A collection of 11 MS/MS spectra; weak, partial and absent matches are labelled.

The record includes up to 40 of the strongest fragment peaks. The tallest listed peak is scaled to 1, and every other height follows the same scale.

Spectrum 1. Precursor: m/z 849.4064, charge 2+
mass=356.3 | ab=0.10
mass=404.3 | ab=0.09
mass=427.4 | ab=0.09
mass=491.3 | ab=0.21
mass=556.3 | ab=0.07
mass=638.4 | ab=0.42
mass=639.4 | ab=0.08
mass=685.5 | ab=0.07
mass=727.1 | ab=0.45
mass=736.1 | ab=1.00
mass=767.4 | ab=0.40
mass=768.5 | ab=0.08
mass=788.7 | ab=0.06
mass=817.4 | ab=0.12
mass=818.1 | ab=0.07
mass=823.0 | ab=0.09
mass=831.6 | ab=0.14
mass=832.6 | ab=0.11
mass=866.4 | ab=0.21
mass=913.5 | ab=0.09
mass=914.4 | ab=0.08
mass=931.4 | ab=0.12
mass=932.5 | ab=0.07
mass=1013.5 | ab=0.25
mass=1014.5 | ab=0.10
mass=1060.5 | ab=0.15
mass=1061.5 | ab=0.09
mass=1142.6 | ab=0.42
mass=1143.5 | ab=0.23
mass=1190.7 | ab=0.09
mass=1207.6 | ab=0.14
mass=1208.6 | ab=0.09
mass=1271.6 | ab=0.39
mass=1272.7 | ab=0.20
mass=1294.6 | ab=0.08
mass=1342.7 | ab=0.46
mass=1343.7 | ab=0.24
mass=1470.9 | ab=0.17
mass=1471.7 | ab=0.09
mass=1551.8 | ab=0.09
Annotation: -
ID: no reliable match

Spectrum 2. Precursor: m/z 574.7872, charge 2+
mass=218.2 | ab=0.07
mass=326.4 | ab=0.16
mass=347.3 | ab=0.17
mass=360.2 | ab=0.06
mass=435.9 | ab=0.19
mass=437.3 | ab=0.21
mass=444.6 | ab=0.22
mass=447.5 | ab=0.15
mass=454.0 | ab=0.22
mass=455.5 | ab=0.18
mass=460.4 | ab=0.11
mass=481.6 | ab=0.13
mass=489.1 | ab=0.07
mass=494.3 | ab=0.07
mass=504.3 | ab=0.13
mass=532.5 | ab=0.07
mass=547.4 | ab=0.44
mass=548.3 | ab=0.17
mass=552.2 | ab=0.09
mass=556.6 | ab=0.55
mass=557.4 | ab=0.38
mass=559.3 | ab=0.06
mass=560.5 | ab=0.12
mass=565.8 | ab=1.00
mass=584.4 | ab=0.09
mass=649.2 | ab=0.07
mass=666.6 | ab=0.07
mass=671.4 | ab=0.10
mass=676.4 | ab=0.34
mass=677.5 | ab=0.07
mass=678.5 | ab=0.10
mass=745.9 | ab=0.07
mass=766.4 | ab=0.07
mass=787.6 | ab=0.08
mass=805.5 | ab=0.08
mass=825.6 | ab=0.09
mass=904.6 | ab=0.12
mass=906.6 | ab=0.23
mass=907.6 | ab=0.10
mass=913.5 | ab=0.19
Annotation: -
ID: no peptide assigned

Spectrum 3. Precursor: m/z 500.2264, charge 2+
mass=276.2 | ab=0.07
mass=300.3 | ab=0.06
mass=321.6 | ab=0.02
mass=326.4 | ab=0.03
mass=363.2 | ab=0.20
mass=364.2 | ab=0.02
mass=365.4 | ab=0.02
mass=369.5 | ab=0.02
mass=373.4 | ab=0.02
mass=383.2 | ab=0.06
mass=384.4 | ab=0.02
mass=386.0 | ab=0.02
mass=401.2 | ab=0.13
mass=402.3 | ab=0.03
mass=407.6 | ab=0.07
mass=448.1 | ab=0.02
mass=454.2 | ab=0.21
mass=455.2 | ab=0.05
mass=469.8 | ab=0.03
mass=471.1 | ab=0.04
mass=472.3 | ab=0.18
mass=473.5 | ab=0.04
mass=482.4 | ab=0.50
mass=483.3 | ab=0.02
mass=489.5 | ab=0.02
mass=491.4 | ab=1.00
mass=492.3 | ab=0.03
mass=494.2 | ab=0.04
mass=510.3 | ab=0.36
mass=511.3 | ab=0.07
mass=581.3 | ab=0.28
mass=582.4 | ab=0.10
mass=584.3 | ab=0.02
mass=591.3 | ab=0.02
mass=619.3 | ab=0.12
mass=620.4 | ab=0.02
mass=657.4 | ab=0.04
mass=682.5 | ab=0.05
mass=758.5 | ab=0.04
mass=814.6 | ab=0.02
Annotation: -
ID: no reliable match

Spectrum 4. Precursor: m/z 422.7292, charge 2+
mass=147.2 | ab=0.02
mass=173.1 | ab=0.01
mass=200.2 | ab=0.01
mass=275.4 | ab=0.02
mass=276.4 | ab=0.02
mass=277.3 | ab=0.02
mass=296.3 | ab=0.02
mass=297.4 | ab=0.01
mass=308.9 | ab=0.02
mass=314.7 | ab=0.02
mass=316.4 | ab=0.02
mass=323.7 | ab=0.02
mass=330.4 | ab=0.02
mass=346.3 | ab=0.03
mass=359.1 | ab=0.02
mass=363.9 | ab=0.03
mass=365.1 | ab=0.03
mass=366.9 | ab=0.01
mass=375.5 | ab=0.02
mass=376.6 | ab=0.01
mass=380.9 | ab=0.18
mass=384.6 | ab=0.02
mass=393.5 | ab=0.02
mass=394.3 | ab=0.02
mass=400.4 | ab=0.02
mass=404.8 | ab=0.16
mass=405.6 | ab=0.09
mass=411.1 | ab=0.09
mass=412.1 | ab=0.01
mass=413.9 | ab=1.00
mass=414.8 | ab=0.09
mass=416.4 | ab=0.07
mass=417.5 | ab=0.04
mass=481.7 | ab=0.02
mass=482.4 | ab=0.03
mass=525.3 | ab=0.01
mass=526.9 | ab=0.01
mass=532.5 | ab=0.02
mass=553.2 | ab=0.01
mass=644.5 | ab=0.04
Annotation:
mz,ion
346.3,y3
411.1,b4-NH3
482.4,b5-NH3
413.9,p-H2O 2+
412.1,b4-NH3 isotope
ID: QALDAAQK
Reliability: 95%
Molecular formula: C35H61N11O13
Explained intensity: 50%
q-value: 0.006

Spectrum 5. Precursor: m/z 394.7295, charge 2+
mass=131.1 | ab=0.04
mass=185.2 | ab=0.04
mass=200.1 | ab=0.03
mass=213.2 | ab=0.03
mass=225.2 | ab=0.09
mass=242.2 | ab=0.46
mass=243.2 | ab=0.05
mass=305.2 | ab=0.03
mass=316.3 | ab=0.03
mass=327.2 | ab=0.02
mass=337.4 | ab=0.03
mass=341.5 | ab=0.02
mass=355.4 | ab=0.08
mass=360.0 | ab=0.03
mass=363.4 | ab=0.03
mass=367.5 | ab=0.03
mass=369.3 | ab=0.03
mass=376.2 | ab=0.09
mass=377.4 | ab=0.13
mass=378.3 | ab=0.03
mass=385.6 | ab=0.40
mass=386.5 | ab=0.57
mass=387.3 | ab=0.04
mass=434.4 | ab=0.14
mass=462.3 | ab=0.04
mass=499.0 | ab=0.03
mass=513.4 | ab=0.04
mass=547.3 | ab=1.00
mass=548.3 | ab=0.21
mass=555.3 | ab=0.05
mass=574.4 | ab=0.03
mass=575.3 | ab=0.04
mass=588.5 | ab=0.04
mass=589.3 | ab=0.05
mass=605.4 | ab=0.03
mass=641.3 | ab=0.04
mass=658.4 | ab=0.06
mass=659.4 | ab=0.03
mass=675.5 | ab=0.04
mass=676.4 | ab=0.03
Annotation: -
ID: unassigned

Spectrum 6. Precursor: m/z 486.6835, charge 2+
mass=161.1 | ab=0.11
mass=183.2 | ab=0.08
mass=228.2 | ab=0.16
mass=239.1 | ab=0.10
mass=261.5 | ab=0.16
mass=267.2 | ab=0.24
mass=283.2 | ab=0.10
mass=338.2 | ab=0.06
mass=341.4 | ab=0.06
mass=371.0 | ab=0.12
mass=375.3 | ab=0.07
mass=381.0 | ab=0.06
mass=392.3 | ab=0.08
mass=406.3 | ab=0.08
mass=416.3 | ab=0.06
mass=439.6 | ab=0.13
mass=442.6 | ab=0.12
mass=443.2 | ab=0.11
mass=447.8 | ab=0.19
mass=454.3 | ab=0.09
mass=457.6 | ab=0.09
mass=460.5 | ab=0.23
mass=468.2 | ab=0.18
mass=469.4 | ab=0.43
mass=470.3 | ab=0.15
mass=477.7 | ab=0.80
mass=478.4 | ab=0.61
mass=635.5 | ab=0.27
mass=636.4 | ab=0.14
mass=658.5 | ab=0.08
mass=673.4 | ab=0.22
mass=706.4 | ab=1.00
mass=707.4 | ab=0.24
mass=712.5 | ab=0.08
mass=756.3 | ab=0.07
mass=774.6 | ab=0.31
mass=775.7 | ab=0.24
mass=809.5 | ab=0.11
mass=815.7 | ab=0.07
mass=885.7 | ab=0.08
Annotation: -
ID: unidentified

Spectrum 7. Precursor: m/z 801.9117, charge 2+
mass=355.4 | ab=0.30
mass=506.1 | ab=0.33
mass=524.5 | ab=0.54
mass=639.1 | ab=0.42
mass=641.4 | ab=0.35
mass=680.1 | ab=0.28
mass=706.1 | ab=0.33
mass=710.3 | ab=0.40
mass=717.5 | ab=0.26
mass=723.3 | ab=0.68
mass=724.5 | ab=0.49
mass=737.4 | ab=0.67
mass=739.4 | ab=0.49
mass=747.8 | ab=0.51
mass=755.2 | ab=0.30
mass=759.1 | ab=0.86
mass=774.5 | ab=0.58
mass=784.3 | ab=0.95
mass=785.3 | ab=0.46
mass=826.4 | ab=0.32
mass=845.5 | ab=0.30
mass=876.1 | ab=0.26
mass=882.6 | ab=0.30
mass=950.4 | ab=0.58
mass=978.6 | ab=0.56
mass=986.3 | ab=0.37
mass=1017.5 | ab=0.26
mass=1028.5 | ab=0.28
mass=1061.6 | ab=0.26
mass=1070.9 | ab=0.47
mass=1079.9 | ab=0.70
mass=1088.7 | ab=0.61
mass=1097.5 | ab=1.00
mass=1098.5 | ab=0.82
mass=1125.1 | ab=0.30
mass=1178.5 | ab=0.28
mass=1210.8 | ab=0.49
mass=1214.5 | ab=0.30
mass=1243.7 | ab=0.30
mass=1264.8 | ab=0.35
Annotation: -
ID: unidentified

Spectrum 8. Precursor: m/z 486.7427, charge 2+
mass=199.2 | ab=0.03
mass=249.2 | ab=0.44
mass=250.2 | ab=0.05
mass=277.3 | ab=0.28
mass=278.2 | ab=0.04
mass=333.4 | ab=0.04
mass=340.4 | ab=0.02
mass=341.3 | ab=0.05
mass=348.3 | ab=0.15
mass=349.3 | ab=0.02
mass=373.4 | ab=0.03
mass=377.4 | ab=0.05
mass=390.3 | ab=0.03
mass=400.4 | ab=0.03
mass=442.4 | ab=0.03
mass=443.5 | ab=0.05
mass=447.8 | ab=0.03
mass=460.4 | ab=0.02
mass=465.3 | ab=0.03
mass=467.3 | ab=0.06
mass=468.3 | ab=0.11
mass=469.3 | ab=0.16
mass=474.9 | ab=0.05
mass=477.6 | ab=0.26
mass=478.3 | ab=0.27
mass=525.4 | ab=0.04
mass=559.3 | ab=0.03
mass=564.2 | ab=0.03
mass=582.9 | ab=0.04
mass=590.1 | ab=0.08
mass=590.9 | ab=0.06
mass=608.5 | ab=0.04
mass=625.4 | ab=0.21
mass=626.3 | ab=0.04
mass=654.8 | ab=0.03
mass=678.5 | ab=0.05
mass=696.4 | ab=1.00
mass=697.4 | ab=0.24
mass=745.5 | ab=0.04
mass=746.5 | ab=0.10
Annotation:
mz,ion
377.4,y3
478.3,y4
625.4,y5
696.4,y6
277.3,b2
348.3,b3
249.2,a2
477.6,p-H2O 2+
626.3,y5 isotope
697.4,y6 isotope
ID: YIAFTSDR
Reliability: 75%

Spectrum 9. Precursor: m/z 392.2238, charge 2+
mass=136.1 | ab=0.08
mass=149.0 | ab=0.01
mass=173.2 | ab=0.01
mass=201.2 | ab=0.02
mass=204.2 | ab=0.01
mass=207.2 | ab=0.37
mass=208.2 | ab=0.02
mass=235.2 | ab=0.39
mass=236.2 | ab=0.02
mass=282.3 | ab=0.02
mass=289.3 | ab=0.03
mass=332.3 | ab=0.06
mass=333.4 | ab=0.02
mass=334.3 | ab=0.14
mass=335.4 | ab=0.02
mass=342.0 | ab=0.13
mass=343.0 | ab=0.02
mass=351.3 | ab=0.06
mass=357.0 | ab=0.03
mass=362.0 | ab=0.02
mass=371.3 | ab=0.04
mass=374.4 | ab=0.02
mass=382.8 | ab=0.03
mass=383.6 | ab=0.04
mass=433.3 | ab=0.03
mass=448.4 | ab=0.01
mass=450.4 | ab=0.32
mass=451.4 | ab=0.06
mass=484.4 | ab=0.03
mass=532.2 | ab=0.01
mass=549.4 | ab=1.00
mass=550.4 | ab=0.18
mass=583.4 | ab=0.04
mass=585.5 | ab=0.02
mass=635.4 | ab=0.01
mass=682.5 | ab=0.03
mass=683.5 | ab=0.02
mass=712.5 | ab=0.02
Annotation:
mz,ion
204.2,y2
351.3,y3
450.4,y4
549.4,y5
712.5,y6
357.0,y6 2+
235.2,b2
334.3,b3
207.2,a2
136.1,imm. Y
451.4,y4 isotope
550.4,y5 isotope
ID: AYVVFGK
Reliability: 80%

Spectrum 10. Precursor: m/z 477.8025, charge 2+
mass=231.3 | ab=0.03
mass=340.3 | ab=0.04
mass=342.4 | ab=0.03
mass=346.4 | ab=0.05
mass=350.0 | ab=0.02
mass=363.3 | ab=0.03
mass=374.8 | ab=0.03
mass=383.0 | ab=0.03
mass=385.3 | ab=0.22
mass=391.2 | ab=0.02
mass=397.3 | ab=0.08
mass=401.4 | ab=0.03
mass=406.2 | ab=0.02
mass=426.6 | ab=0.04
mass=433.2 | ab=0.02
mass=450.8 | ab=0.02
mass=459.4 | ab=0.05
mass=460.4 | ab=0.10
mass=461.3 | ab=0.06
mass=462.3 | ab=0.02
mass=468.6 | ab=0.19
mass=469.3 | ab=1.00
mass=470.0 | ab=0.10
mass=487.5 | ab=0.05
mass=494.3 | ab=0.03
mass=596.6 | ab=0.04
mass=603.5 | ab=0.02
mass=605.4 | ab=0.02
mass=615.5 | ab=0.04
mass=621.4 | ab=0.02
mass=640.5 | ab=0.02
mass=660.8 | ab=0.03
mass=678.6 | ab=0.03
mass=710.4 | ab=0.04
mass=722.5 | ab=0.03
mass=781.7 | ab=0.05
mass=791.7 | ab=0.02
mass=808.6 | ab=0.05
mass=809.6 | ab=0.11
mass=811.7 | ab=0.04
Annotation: -
ID: not identified

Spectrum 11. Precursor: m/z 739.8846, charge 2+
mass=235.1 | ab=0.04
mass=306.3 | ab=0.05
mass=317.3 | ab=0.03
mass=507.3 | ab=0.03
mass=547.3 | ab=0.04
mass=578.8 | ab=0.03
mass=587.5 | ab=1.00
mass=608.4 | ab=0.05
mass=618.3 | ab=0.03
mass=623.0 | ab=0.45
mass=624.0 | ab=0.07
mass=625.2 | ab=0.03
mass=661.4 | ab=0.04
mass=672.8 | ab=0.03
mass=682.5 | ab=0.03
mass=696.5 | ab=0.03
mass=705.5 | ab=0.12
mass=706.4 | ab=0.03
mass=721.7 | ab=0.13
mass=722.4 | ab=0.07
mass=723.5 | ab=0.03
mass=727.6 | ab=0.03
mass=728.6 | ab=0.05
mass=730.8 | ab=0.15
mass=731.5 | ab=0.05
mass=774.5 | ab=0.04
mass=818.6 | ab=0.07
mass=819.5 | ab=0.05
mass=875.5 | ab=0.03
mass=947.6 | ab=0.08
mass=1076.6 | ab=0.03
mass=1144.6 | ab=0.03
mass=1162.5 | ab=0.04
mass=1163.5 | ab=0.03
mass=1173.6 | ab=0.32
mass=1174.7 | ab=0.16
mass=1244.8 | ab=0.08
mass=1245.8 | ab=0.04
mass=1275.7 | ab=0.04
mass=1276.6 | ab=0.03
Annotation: -
ID: unassigned

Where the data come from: The study covers Bathymodiolus thermophilus and Bathymodiolus azoricus. The peptides come from proteins digested with trypsin. Low-resolution MS/MS; allow 0.5 m/z on fragment masses.